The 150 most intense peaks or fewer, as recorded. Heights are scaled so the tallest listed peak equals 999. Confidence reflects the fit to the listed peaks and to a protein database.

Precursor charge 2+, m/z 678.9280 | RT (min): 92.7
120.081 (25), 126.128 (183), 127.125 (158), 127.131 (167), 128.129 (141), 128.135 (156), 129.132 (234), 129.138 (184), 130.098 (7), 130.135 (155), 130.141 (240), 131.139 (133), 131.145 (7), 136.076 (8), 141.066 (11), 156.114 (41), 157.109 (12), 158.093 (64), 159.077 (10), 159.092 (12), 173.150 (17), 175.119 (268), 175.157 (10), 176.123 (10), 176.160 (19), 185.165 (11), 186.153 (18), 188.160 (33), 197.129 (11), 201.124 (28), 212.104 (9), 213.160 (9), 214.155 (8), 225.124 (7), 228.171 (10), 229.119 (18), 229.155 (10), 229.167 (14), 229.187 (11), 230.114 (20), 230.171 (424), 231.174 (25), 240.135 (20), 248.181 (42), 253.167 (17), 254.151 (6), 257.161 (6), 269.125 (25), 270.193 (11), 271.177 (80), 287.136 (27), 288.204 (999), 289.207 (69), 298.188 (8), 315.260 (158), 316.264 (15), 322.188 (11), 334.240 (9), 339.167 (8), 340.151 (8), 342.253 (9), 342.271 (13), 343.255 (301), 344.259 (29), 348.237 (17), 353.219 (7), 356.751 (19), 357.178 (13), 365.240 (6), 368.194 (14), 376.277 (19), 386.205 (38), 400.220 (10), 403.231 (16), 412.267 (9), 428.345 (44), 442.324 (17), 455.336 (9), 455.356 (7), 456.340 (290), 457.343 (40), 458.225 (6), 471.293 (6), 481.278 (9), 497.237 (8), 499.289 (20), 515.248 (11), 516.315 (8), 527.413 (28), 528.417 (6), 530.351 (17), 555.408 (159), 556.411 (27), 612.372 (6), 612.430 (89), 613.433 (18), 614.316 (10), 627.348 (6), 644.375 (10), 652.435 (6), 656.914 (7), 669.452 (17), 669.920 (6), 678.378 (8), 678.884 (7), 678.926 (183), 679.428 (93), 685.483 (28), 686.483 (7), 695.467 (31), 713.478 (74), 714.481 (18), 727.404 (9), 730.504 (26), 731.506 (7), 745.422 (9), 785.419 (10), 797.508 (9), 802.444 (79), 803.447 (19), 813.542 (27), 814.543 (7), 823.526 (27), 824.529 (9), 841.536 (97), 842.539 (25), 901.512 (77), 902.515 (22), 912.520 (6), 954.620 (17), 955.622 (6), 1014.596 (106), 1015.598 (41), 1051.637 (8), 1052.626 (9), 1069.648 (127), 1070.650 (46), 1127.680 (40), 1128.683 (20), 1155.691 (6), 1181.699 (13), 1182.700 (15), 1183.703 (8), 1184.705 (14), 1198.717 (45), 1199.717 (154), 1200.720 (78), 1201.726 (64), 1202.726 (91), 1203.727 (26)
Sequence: [TMT6plex]-LLVGTQIDLR
Match confidence: 0.99
Modifications: a TMT 6/10/11-plex tag on the N-terminus | Theoretical neutral mass: 1355.8339 Da | Explained intensity: 83% | Cleavages seen: 9 of 9 | From protein: Cell division control protein 42 homolog (Cdc42, P60766) | Location: 111-120 | Species: Mus musculus | Cleavage: one end was not made by the enzyme | Order not shown by the fragments: none
Explained peaks:
- reporter ion, 126.128
- reporter ion, 127.125
- reporter ion, 127.131
- reporter ion, 128.129
- reporter ion, 128.135
- reporter ion, 129.132
- reporter ion, 129.138
- reporter ion, 130.135
- reporter ion, 130.141
- reporter ion, 131.139
- reporter ion, 131.145
- int. GT-H2O, 141.066
- y1-H2O+, 157.109
- y1-NH3+, 158.093
- int. GT, 159.077
- y1+, 175.119
- y1+ iso1, 176.123
- int. LV-CO, 185.165
- int. ID-CO, 201.124
- int. TQ-H2O, 212.104
- int. LV, 213.160
- int. ID, 229.119
- int. TQ, 230.114
- cleaved tag, 230.171
- cleaved tag iso1, 231.174
- int. GTQ-H2O, 269.125
- y2-H2O+, 270.193
- y2-NH3+, 271.177
- int. GTQ, 287.136
- y2+, 288.204
- y2+ iso1, 289.207
- a1+, 315.260
- a1+ iso1, 316.264
- b1+, 343.255
- b1+ iso1, 344.259
- int. QID, 357.178
- y3-NH3+, 386.205
- int. GTQI, 400.220
- y3+, 403.231
- a2+, 428.345
- b2+, 456.340
- b2+ iso1, 457.343
- int. TQID, 458.225
- y4-NH3+, 499.289
- y4+, 516.315
- a3+, 527.413
- a3+ iso1, 528.417
- b3+, 555.408
- b3+ iso1, 556.411
- b4+, 612.430
- b4+ iso1, 613.433
- y5-NH3+, 627.348
- y5+, 644.375
- precursor-H2O++, 669.920
- precursor++, 678.926
- precursor++ iso1, 679.428
- a5+, 685.483
- a5+ iso1, 686.483
- b5-H2O+, 695.467
- b5+, 713.478
- b5+ iso1, 714.481
- y6+, 745.422
- y7-NH3+, 785.419
- y7+, 802.444
- y7+ iso1, 803.447
- a6+, 813.542
- a6+ iso1, 814.543
- b6-H2O+, 823.526
- b6-H2O+ iso1, 824.529
- b6+, 841.536
- b6+ iso1, 842.539
- y8+, 901.512
- y8+ iso1, 902.515
- b7+, 954.620
- b7+ iso1, 955.622
- y9+, 1014.596
- y9+ iso1, 1015.598
- b8-H2O+, 1051.637
- b8-NH3+, 1052.626
- b8+, 1069.648
- b8+ iso1, 1070.650

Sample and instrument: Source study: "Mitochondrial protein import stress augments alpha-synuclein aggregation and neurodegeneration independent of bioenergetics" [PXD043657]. The sample was sourced from Mus musculus. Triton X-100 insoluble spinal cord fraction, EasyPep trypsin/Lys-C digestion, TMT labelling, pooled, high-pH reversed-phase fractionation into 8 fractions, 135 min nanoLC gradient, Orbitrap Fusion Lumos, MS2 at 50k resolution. Sample details: material: spinal cord, Triton X-100 insoluble fraction; extract: 0.5% Triton X-100 insoluble fraction. Protease used: trypsin. Mass spectrometer: Orbitrap Fusion Lumos.